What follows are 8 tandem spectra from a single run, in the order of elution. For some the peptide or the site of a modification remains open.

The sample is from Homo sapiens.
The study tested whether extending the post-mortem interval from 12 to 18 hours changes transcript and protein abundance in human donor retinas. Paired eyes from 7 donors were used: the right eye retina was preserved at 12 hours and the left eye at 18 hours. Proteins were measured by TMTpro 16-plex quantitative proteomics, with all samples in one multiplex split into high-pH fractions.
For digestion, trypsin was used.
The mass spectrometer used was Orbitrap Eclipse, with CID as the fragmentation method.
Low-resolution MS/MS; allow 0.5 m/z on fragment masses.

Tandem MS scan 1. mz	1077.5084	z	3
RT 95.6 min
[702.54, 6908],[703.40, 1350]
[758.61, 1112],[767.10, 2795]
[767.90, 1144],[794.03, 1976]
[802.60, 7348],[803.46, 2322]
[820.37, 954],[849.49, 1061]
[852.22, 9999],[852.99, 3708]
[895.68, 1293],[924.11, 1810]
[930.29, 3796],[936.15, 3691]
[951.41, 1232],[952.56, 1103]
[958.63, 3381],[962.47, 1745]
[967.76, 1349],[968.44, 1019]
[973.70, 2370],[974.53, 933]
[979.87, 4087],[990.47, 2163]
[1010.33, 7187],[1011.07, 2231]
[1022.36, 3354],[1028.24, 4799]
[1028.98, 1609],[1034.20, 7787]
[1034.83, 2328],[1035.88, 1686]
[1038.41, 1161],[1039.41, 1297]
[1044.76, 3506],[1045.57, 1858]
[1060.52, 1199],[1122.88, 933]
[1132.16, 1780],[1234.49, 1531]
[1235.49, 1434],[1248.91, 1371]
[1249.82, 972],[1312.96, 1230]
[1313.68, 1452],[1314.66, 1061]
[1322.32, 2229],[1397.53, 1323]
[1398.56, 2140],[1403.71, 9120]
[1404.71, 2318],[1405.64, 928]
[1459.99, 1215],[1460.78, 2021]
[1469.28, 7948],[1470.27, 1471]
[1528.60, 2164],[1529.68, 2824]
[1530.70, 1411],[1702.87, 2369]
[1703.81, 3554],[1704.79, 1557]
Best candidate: [TMTpro]-NSVDELNNNVEAVSQTSSSSFQYMYL
Confidence: probable
Measured neutral mass: 3229.503 Da
Identified fragments:
b13(2+)	852.22
b10	1403.71
b12(2+)	802.60
b16(2+)	1010.33
b17-18(2+)	1044.76
b13	1702.87
b10+i	1404.71
y13	1528.60
b6	962.47
y11	1313.68
b14(2+)	895.68
y7	951.41
y8	1038.41
b5	849.49
y11+i	1314.66

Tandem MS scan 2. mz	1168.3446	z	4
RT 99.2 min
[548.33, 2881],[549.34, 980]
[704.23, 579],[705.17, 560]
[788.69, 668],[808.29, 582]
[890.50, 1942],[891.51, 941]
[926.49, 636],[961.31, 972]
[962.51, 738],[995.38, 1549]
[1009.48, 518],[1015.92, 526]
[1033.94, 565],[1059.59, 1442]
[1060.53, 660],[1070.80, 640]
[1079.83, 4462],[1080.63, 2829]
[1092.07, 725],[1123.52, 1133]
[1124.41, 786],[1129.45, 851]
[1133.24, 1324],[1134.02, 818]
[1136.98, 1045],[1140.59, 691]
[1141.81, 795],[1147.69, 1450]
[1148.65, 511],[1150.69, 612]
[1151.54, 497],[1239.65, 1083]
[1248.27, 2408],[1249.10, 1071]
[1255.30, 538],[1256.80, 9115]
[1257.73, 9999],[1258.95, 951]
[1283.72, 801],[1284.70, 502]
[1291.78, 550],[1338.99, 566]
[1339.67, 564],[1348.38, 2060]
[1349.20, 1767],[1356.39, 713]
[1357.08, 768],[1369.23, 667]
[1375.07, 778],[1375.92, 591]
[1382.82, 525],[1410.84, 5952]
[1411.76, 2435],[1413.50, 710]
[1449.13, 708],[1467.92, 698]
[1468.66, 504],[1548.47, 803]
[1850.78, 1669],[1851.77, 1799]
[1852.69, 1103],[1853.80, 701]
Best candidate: [TMTpro]-ASNSLISGLSQDEEDPPLPPTPMNSLVDEC[Carbamidomethyl]PLDQGLPK[TMTpro] selected as M+1
Confidence: probable
Measured neutral mass: 4669.349 Da (M+1 peak)
Identified fragments:
y20(2+)	1256.80
b18(2+)	1079.83
y2	548.33
b6	890.50
b15+i	1851.77
b15	1850.78
y15(2+)	995.38
b9	1147.69
y6	961.31
b6+i	891.51
y6+i	962.51
y24(2+)	1467.92
b9+i	1148.65

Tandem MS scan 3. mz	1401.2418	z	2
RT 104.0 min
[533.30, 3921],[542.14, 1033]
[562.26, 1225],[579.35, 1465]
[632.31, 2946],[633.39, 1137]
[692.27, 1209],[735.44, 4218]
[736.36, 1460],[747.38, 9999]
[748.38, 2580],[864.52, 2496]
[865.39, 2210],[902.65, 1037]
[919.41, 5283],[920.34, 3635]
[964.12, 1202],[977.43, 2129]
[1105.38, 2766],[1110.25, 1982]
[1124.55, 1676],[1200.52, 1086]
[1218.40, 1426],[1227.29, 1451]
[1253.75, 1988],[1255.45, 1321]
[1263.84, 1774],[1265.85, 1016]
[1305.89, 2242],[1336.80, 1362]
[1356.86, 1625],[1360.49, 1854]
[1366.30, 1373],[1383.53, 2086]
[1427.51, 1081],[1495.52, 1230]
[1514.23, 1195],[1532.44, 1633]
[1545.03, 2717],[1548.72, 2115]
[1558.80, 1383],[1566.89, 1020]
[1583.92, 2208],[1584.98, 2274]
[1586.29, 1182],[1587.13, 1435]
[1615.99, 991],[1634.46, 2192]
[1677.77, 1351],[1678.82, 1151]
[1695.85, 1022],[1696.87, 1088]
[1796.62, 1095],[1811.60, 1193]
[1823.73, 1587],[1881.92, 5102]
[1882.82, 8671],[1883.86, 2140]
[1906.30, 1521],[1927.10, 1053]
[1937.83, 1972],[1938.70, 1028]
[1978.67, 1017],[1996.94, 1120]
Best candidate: [TMTpro]-IDVN[Deamidated]GDGELSLEEFIEGVQK[TMTpro] selected as M+1
Confidence: probable
Measured neutral mass: 2800.469 Da (M+1 peak)
Identified fragments:
b4	747.38
b6	919.41
y14	1881.92
y4	735.44
b2	533.30
b6+i	920.34
b3	632.31
b8	1105.38
b4+i	748.38
y5	864.52
y6	977.43
y8	1253.75
y7	1124.55
b14	1823.73
y2	579.35
y4+i	736.36
b9	1218.40
y2-17	562.26
b3+i	633.39
y15	1996.94
y12+i	1696.87
b9-18	1200.52
y12	1695.85

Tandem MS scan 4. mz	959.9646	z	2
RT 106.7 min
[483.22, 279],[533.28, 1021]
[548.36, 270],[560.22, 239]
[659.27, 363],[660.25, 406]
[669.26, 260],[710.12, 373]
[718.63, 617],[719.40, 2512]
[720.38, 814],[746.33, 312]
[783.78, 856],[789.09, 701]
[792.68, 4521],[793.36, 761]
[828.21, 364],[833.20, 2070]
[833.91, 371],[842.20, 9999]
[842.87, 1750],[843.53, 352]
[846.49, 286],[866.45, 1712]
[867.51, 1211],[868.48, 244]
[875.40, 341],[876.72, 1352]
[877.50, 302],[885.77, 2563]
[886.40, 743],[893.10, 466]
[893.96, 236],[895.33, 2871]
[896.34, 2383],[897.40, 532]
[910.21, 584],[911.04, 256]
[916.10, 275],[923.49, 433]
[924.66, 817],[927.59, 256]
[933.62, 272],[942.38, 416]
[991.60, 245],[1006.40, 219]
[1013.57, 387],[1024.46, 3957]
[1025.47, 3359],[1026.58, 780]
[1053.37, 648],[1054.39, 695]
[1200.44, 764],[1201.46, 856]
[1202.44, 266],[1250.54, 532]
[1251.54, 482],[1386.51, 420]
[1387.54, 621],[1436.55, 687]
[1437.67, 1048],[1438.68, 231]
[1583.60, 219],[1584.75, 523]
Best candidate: [TMTpro]-DIWFGTPEGEFVSM
Confidence: secure
Measured neutral mass: 1917.915 Da
Identified fragments:
b6	1024.46
y8	895.33
b3	719.40
b4	866.45
b4+i	867.51
b2	533.28
b3+i	720.38
y11	1200.44
b10	1436.55
y10	1053.37
b8	1250.54
b8+i	1251.54
b5	923.49
y12	1386.51
y4	483.22
y6	669.26
b11	1583.60
b6-18	1006.40

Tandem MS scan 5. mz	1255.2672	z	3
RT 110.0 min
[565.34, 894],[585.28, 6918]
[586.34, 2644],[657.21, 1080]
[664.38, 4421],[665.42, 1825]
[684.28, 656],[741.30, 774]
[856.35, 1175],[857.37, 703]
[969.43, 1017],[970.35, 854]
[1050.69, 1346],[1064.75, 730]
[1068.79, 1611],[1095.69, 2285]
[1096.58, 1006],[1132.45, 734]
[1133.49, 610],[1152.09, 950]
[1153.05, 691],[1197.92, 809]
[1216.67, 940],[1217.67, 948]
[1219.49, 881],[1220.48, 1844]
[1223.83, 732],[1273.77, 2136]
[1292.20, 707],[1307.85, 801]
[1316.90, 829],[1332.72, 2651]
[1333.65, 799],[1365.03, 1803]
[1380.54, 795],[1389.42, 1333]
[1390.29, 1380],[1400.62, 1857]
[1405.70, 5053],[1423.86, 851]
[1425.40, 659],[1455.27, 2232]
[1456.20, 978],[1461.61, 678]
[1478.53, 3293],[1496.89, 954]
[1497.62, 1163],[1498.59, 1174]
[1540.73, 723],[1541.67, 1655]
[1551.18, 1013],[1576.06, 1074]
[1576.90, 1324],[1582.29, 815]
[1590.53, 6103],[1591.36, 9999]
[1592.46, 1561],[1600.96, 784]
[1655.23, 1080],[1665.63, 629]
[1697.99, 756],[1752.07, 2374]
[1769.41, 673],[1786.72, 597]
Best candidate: [TMTpro]-FLVPDM[Oxidation]MDDIC[Carbamidomethyl]QEQFLELSYLN[Deamidated]GVPEPSR
Confidence: uncertain
Also possible: [TMTpro]-FLVPDMM[Oxidation]DDIC[Carbamidomethyl]QEQFLELSYLN[Deamidated]GVPEPSR - uncertain
Measured neutral mass: 3762.780 Da
Identified fragments under the best match:
y27-18(2+)	1591.36
y5	585.28
b24(2+)	1590.53
b3	664.38
y12	1332.72
y5+i	586.34
b27(2+)	1752.07
b15(2+)	1095.69
b3+i	665.42
y26-18(2+)	1541.67
y8	856.35
b10+i	1498.59
b10	1497.62
y9	969.43
b16(2+)	1152.09
b17(2+)	1216.67
b2	565.34
y11	1219.49
b19(2+)	1316.90
b19-18(2+)	1307.85
y12+i	1333.65
y7	741.30
y10	1132.45
b23(2+)	1540.73
y8+i	857.37
y13	1461.61
y6	684.28
y10+i	1133.49

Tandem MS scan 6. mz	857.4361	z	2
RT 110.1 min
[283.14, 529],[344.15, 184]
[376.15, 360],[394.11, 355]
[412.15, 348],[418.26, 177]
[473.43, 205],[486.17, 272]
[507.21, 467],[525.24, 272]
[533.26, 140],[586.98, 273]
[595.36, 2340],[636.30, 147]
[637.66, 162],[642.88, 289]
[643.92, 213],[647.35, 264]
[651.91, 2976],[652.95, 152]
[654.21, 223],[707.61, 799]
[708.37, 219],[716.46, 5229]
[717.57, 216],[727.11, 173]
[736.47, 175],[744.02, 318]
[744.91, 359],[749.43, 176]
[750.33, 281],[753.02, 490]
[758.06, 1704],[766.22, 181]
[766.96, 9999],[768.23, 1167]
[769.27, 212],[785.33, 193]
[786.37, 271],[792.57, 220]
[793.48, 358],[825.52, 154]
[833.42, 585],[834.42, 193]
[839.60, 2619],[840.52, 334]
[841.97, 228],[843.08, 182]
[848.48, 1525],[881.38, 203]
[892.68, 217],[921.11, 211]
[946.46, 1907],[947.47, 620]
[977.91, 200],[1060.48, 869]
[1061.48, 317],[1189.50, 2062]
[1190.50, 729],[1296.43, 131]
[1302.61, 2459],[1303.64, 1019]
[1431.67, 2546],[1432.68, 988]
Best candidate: [TMTpro]-LDNWLNELETY
Confidence: secure
Measured neutral mass: 1712.858 Da
Identified fragments:
b9	1431.67
b8	1302.61
b7	1189.50
b5	946.46
prec-18(2+)	848.48
y6	768.23
b8+i	1303.64
b9+i	1432.68
b6	1060.48
b7+i	1190.50
b5+i	947.47
b4	833.42
y2	283.14
y4-18	507.21
y3-18	394.11
y3	412.15
b6+i	1061.48
y6-18	750.33
y4	525.24
b3	647.35
y5	654.21
y6+i	769.27
y7	881.38
b4+i	834.42
b1	418.26
b2	533.26

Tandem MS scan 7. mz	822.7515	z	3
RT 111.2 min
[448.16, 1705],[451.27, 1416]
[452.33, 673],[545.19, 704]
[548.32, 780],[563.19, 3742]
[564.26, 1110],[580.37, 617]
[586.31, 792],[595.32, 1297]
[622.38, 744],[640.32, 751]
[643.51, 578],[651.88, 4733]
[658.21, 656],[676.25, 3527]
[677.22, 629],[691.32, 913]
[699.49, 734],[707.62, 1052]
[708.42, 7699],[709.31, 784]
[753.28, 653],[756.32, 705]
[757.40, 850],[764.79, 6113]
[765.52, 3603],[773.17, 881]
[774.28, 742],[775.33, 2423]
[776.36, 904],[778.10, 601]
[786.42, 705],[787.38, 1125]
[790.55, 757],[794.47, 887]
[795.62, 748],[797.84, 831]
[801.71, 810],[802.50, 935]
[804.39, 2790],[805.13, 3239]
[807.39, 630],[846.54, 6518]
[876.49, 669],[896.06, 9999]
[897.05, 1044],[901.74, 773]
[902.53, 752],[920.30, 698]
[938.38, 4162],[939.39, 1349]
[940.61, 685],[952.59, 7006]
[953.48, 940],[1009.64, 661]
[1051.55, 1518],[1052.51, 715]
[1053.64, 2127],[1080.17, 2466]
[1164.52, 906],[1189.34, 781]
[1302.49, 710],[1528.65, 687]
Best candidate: [TMTpro]-N[Deamidated]YFENTDILIYVIDSADR
Confidence: favoured
Also possible: [TMTpro]-NYFEN[Deamidated]TDILIYVIDSADR - outside chance
Measured neutral mass: 2465.233 Da
Identified fragments under the best match:
b12(2+)	896.06
b9(2+)	708.42
b13(2+)	952.59
b11(2+)	846.54
b10(2+)	764.79
b8(2+)	651.88
y8	938.38
y5	563.19
y6	676.25
y14(2+)	804.39
b16-18(2+)	1080.17
y7	775.33
b15(2+)	1053.64
y4	448.16
y9	1051.55
y8+i	939.39
b7(2+)	595.32
y5+i	564.26
y10	1164.52
y7+i	776.36
y7-18	757.40
b7	1189.34
b9-18(2+)	699.49
y9+i	1052.51
b8	1302.49
y5-18	545.19
y8-18	920.30
b10	1528.65
y6-18	658.21
y6+i	677.22

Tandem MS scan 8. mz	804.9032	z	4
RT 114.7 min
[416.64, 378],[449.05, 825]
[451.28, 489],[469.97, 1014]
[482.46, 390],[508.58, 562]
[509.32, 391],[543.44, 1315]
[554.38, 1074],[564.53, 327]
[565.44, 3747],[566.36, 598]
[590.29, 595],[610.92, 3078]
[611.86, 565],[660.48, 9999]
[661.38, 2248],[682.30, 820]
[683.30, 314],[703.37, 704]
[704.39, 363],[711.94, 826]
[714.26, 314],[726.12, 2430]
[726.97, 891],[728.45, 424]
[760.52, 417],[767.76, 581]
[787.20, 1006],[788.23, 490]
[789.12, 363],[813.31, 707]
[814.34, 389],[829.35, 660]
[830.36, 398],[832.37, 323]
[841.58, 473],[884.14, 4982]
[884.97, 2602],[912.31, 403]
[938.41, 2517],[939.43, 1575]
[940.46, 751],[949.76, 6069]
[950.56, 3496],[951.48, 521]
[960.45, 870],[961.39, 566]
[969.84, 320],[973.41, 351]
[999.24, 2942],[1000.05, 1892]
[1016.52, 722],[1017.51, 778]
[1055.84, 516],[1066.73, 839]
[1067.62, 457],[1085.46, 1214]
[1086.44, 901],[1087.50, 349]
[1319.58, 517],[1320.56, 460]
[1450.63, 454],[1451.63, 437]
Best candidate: [TMTpro]-DAVLEDC[Carbamidomethyl]LVMPDQEIVFPLDMGIVGH
Confidence: secure
Measured neutral mass: 3215.584 Da
Identified fragments:
b9(2+)	660.48
y17(2+)	949.76
y16(2+)	884.14
b8(2+)	610.92
y18(2+)	999.24
y9	938.41
b10(2+)	726.12
y9+i	939.43
y10(2+)	543.44
y10	1085.46
b7(2+)	554.38
y9(2+)	469.97
y10+i	1086.44
b14(2+)	960.45
b16(2+)	1066.73
b4	703.37
b3	590.29
b9	1319.58
y8	841.58
b9+i	1320.56
b10	1450.63
b10+i	1451.63
y7	728.45
y5	482.46
b4+i	704.39
b5	832.37